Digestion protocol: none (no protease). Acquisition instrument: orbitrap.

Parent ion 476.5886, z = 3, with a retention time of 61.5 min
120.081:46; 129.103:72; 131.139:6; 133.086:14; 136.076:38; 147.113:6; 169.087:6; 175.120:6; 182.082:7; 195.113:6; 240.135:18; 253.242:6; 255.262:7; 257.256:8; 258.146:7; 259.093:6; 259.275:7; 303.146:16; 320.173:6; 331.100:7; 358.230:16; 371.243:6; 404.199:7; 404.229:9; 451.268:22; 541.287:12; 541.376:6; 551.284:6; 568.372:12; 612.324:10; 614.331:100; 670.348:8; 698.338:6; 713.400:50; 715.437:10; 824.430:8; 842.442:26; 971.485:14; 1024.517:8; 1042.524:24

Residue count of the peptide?
11 residues in total.

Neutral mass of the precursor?
1426.744 Da, i.e. (m/z − 1.00728) × 3.

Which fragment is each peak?
  182.082 y1+ +Y
  451.268 y3+ +RL
  614.331 y4+ +Y
  713.400 y5+ +V
  842.442 y6+ +E
  971.485 y7+ +E
  1042.524 y8+ +A
  258.146 b2+ +KE
  824.430 y6-H2O+
  1024.517 y8-H2O+
  240.135 b2-H2O+
  698.338 b6-NH3+
  259.093 int EE
  320.173 int YR
  136.076 Y immonium

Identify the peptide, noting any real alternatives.
KEKAEEVYRLY (confidence 0.99)